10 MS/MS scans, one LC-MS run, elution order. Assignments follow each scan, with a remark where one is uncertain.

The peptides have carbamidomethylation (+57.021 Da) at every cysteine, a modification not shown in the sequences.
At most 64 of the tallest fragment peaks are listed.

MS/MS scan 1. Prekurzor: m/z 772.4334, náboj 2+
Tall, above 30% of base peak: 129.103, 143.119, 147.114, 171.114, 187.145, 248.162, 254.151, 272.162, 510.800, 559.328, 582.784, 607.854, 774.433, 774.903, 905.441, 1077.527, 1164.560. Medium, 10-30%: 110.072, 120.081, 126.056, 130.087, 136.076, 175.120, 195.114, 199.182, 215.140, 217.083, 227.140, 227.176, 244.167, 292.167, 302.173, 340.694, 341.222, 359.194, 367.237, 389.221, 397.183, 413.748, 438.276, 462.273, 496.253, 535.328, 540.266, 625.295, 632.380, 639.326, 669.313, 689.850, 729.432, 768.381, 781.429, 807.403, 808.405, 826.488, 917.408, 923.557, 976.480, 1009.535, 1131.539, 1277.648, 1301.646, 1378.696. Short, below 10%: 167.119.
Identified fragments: 147.114 y1 +K, 244.167 y2 +P, 341.222 y3 +P, 438.276 y4 +P, 535.328 y5 +P, 632.380 y6 +P, 729.432 y7 +P, 826.488 y8 +P, 413.748 y8²⁺, 462.273 y9²⁺ +P, 510.800 y10²⁺ +P, 559.328 y11²⁺ +P, 607.854 y12²⁺ +P, 217.083 b2 +SE, 1009.535 b10, 129.103 y1-H2O, 130.087 y1-NH3, 227.140 y2-NH3, 302.173 a3, 292.167 internal PPP, 389.221 internal PPPP
Rank 1: SEIPPPPPPPPPPPK (firm, 99%)
Modified residues: none
Backbone bonds with an ion: 13 of 14
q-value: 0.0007
Protein's organism: Candida albicans
Peptide ends: one end was not made by the enzyme
Residues the ladder does not order: S1-E2

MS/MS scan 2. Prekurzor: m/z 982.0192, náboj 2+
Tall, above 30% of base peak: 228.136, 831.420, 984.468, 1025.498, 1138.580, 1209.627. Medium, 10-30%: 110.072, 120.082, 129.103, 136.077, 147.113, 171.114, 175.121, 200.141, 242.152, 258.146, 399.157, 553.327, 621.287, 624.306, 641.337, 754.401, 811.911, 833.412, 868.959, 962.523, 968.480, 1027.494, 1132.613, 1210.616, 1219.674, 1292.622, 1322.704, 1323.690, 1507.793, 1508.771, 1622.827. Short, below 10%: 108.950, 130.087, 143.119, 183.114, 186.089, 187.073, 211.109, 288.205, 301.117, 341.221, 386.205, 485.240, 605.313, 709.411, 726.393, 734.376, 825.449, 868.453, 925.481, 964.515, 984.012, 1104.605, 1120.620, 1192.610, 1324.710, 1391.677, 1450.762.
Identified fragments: 175.121 y1 +R, 621.287 y6, 734.376 y7 +L, 831.420 y8 +P, 968.480 y9 +H, 1025.498 y10 +G, 1138.580 y11 +L, 1209.627 y12 +A, 605.313 y12²⁺, 1322.704 y13 +I, 1450.762 y15 +GA, 1507.793 y16 +G, 1622.827 y17 +N[Deamidated], 811.911 y17²⁺, 868.453 y18²⁺ +I, 925.481 y19²⁺ +N, 228.136 b2 +LN, 341.221 b3 +I, 641.337 b7, 754.401 b8 +I, 825.449 b9 +A, 1132.613 b12 +LGH, 1192.610 y12-NH3, 211.109 b2-NH3, 624.306 b7-NH3, 200.141 a2, 143.119 internal LG-CO, 171.114 internal LG, 186.089 internal GGA, 242.152 internal GAI, 301.117 internal N[Deamidated]GGA, 110.072 imm(H), 868.959 y18²⁺ M+1
Rank 1: LNIN[Deamidated]GGAIALGHPLGCTGAR (good, 95%)
Modified residues: deamidation on N4
Backbone bonds with an ion: 14 of 19
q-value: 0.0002
Protein's organism: Candida albicans
Residues the ladder does not order: G6-A7, G15-A19

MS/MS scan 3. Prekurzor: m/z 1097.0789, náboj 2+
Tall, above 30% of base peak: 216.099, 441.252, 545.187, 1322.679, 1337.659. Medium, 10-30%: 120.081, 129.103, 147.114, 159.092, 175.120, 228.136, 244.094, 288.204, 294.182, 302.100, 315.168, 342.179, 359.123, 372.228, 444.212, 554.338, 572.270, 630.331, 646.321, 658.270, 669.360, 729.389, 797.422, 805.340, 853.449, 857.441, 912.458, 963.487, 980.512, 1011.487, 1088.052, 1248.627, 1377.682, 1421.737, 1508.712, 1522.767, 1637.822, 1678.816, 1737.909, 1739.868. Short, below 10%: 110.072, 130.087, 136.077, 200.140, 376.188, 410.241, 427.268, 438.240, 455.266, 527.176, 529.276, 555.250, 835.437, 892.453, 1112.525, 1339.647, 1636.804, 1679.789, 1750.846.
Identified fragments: 175.120 y1 +R, 288.204 y2 +I, 646.321 y5 +NDE, 1011.487 y8 +HLD, 1112.525 y9 +T, 1322.679 y11 +PL, 1421.737 y12 +V, 1522.767 y13 +T, 1636.804 y14 +N, 1737.909 y15 +T, 228.136 b3 +GGI, 342.179 b4 +N, 455.266 b5 +I, 438.240 b5-NH3, 853.449 b9-NH3, 200.140 a3, 427.268 a5, 1088.052 parent-NH3²⁺, 315.168 internal NTV, 359.123 internal NDE, 110.072 imm(H)
Rank 1: GGINITNTVPLTHLDNDEIR selected as M+1 (good, 90%); or GGINITN[Deamidated]TVPLTHLDNDEIR (speculative, 5%)
Deamidation and a 13C precursor both add about 1 Da.
Modified residues: none
Backbone bonds with an ion: 12 of 19
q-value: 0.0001
Protein's organism: Candida albicans
Residues the ladder does not order: G1-I3, P10-L11, H13-D15, N16-E18

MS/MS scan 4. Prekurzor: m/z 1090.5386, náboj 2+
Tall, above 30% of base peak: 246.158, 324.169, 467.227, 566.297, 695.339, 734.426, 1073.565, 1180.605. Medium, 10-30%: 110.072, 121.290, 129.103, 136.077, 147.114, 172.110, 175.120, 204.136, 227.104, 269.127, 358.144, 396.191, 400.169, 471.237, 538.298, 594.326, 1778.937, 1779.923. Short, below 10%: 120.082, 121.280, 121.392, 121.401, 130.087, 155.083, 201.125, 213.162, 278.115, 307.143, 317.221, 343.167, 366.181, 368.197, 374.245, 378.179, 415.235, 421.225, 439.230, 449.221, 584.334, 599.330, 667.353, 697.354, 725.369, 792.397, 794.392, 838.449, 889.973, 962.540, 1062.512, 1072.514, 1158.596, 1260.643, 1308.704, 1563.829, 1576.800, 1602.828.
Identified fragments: 147.114 y1 +K, 204.136 y2 +G, 317.221 y3 +L, 374.245 y4 +G, 594.326 y6 +GY, 725.369 y7 +M, 838.449 y8 +L, 1180.605 y12, 1308.704 y13 +K, 1778.937 y17, 889.973 y17²⁺, 269.127 b4, 400.169 b5 +M, 129.103 y1-H2O, 130.087 y1-NH3, 136.077 imm(Y)
Rank 1: GGPGMPEMLKPSSALMGYGLGK selected as M+2 (good, 90%)
Modified residues: none
Backbone bonds with an ion: 11 of 21
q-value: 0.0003
Protein's organism: Candida albicans
Residues the ladder does not order: G1-G4, P6-L9, P11-A14, G17-Y18

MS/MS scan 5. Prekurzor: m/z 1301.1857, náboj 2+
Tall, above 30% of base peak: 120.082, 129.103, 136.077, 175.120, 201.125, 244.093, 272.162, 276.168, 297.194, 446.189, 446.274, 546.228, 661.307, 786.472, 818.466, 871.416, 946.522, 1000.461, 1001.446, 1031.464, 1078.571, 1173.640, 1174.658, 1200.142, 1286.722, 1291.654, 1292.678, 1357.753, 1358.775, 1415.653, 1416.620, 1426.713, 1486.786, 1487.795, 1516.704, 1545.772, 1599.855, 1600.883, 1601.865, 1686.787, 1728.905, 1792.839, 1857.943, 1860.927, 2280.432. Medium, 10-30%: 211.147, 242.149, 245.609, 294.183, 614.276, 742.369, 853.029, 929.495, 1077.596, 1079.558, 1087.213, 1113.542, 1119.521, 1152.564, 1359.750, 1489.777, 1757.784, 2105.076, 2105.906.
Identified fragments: 175.120 y1 +R, 276.168 y2 +T, 446.274 y4 +AV, 818.466 y7 +QMI, 946.522 y8 +Q, 1173.640 y10 +NL, 1286.722 y11 +I, 1357.753 y12 +A, 1486.786 y13 +E, 1728.905 y15 +EI, 1857.943 y16 +E, 929.495 y16²⁺, 1077.596 y19²⁺ +PAK, 446.189 b4, 614.276 b6 +PA, 742.369 b7 +K, 871.416 b8 +E, 1000.461 b9 +E, 1113.542 b10 +I, 1426.713 b13 +EAI, 1291.654 parent-NH3²⁺, 272.162 internal AVT, 297.194 internal PAK, 1487.795 y13 M+1
Rank 1: TTENPAKEEIEAINLQQMIAVTR selected as M+2 (firm, 99%)
Modified residues: none
Backbone bonds with an ion: 14 of 22
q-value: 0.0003
Protein's organism: Candida albicans
Residues the ladder does not order: T1-N4, P5-A6, N14-L15, Q17-I19, A20-V21

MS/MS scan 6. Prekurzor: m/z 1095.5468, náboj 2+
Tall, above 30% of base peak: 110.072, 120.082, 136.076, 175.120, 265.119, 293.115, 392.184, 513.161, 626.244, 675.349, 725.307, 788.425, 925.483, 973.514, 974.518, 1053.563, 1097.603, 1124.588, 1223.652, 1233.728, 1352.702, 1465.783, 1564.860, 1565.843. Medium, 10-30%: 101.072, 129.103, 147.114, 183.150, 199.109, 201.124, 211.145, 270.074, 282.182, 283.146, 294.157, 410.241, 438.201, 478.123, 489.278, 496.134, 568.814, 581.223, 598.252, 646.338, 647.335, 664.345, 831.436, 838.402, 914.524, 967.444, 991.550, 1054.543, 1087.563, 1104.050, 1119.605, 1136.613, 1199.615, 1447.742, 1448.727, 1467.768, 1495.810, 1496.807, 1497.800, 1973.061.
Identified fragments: 175.120 y1 +R, 489.278 y4 +NTV, 675.349 y6 +GE, 788.425 y7 +L, 925.483 y8 +H, 1053.563 y9 +Q, 1124.588 y10 +A, 1223.652 y11 +V, 1352.702 y12 +E, 1465.783 y13 +L, 1564.860 y14 +V, 270.074 b3 +N[Ammonia-loss]GD, 513.161 b5 +QD, 626.244 b6 +L, 725.307 b7 +V, 838.402 b8 +L, 967.444 b9 +E, 496.134 b5-NH3, 598.252 a6, 201.124 internal TV, 101.072 imm(Q), 110.072 imm(H)
Rank 1: N[Ammonia-loss]GDQDLVLEVAQHLGENTVR (fair, 70%)

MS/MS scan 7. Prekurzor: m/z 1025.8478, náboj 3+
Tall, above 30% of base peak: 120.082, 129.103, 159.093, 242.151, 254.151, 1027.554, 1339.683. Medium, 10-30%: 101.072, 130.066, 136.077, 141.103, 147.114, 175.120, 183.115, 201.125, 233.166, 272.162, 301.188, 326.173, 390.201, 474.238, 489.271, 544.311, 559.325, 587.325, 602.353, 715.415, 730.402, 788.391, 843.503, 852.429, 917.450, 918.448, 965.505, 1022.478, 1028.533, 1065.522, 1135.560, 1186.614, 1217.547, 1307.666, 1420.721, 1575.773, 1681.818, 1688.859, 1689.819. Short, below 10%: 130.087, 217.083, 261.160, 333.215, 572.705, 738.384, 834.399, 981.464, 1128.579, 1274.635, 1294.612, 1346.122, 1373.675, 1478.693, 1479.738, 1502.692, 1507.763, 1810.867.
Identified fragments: 147.114 y1 +K, 544.311 y5, 1022.478 y9, 1135.560 y10 +L, 1478.693 y13 +DEV, 1688.859 y15 +PI, 201.125 b2 +LS, 272.162 b3 +A, 129.103 y1-H2O, 130.087 y1-NH3, 183.115 b2-H2O, 254.151 b3-H2O, 587.325 b6-H2O, 136.077 imm(Y)
Rank 1: LSAIYGGTYMLDTPIDEVLYEGEGPDKK selected as M+1 (good, 90%)
Modified residues: none
Backbone bonds with an ion: 8 of 27
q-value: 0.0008
Protein's organism: Candida albicans
Residues the ladder does not order: L1-S2, I4-T13, P14-I15, D16-V18, Y20-E23, G24-K27

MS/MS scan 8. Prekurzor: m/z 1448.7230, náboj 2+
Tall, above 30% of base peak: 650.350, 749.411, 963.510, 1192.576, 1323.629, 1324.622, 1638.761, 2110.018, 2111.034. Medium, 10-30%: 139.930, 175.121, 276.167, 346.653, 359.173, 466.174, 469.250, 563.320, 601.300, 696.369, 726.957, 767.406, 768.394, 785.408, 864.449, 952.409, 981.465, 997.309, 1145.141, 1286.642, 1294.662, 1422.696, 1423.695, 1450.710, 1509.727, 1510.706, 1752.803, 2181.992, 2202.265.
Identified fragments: 175.121 y1 +R, 276.167 y2 +T, 563.320 y5 +SSL, 650.350 y6 +S, 749.411 y7 +V, 864.449 y8 +D, 963.510 y9 +V, 1192.576 y11 +ND, 1323.629 y12 +M, 1422.696 y13 +V, 1509.727 y14 +S, 1638.761 y15 +E, 2110.018 y19, 785.408 b8, 696.369 b7-H2O, 767.406 b8-H2O, 768.394 b8-NH3, 359.173 internal PFN, 601.300 internal PFNIE, 1324.622 y12 M+1, 1423.695 y13 M+1, 2111.034 y19 M+1
Rank 1: VLSANTQAPFNIESVMNDVDVSSSLTR selected as M+2 (firm, 99%)
Modified residues: none
Backbone bonds with an ion: 13 of 26
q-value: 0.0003
Protein's organism: Candida albicans
Residues the ladder does not order: V1-A8, P9-I12, N17-D18, S23-L25

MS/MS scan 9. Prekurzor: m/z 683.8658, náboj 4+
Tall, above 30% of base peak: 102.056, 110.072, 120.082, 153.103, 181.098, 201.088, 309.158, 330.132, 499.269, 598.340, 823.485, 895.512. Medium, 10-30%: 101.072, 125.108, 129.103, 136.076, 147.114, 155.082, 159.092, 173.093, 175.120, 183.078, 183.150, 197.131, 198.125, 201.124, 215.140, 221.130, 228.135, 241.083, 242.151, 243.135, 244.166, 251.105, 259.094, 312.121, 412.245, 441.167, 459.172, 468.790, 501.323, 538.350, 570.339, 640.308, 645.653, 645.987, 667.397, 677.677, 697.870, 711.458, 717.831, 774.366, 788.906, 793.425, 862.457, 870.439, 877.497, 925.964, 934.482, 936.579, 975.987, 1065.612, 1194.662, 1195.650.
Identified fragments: 175.120 y1 +R, 538.350 y4 +HLL, 667.397 y5 +E, 823.485 y7 +GV, 412.245 y7²⁺, 936.579 y8 +I, 468.790 y8²⁺, 1065.612 y9 +E, 1194.662 y10 +E, 697.870 y12²⁺ +EA, 499.269 b4, 598.340 b5 +V, 895.512 b8 +PSL, 788.906 y14-H2O²⁺, 877.497 b8-H2O, 221.130 a2, 312.121 internal EAE-H2O, 330.132 internal EAE, 459.172 internal EAEE, 102.056 imm(E), 110.072 imm(H), 120.082 imm(F)
Rank 1: TFIHVPSLIEAEEAEEIGVEHLLR selected as M+1 (good, 90%)
Modified residues: none
Backbone bonds with an ion: 11 of 23
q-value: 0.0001
Protein's organism: Candida albicans
Residues the ladder does not order: T1-H4, P6-L8, I9-E12, E13-A14, G18-V19, H21-L23

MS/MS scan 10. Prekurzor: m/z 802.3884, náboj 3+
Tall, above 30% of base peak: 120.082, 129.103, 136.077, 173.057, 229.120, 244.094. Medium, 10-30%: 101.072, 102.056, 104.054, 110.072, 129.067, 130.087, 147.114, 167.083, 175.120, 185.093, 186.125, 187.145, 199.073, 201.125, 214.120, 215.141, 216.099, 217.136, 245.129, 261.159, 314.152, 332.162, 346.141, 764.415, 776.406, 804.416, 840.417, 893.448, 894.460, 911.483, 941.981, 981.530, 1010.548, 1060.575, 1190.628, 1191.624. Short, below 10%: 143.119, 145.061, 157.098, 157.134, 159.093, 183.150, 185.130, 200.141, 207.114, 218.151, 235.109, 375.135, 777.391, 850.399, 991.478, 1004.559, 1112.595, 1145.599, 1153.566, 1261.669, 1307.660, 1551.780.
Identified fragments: 147.114 y1 +K, 218.151 y2 +A, 894.460 y8, 1307.660 y11 +YHL, 1551.780 y13 +PF, 776.406 y13²⁺, 893.448 y15²⁺ +SF, 941.981 y16²⁺ +P, 173.057 b2 +DG, 244.094 b3 +A, 375.135 b4 +M, 129.103 y1-H2O, 130.087 y1-NH3, 200.141 y2-H2O, 201.125 y2-NH3, 145.061 a2, 216.099 a3, 101.072 internal GA-CO, 129.067 internal GA, 157.098 internal PS-CO, 167.083 internal PS-H2O, 185.093 internal PS, 207.114 internal SF-CO, 217.136 internal FP-CO, 235.109 internal SF, 245.129 internal FP, 314.152 internal FPS-H2O, 332.162 internal FPS, 102.056 imm(E), 104.054 imm(M), 110.072 imm(H), 120.082 imm(F), 136.077 imm(Y)
Rank 1: DGAMFPSFPFYHLIETEGFAK selected as M+1 (firm, 99%)
Modified residues: none
Backbone bonds with an ion: 10 of 20
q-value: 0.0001
Protein's organism: Candida albicans
Residues the ladder does not order: D1-G2, S7-F8, P9-F10, Y11-L13, I14-F19

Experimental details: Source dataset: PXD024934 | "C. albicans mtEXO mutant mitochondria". Organism(s): Candida albicans. The sample: material: isolated mitochondria; extract: FASP trypsin digest. Peptides were generated by digestion with trypsin. Acquired on LTQ Orbitrap Elite with HCD.